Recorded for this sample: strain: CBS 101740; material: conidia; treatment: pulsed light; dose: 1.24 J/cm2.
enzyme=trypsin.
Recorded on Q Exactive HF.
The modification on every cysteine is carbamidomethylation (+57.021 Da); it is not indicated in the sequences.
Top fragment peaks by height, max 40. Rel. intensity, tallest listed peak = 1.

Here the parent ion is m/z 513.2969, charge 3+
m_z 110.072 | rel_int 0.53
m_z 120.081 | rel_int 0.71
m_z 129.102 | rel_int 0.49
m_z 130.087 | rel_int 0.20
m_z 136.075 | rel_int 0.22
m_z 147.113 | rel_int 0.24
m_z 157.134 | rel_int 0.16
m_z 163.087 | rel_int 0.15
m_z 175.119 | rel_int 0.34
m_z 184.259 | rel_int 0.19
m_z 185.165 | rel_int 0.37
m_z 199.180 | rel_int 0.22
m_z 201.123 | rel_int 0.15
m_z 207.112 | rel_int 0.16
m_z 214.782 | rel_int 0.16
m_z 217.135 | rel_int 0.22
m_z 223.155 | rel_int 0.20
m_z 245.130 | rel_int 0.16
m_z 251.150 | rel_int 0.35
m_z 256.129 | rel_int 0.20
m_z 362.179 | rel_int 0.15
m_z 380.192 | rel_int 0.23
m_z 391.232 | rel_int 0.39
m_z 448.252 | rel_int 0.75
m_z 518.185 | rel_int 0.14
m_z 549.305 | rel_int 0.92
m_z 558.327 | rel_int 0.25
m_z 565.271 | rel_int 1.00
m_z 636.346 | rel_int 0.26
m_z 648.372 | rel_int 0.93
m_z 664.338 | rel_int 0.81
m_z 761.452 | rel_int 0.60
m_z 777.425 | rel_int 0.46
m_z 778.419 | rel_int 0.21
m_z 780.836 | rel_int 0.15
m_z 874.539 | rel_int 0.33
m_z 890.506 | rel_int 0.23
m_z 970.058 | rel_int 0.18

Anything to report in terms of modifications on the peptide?
None.

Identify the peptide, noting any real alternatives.
HLEQGVLLVTGPFK
Match probability: 99%

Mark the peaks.
110.07 = imm(H), 120.08 = imm(F), 129.10 = y1-H2O, 130.09 = y1-NH3, 147.11 = y1, 201.12 = internal VT, 217.14 = internal PF-CO, 223.16 = a2, 245.13 = internal PF, 251.15 = b2, 256.13 = internal TGP, 362.18 = b3-H2O, 380.19 = b3, 391.23 = y3, 448.25 = y4, 549.31 = y5, 565.27 = b5, 636.35 = a6, 648.37 = y6, 664.34 = b6, 761.45 = y7, 777.43 = b7, 874.54 = y8, 890.51 = b8

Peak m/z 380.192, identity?
m/z 380.192 is due to b3, that is, the first 3 residues (HLE), charge 1+.

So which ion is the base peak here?
What appears at m/z 565.271 is b5, namely the first 5 residues (HLEQG), charge 1+.

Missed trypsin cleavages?
No missed cleavages.

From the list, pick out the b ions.
b2, b3, b5, b6, b7 and b8.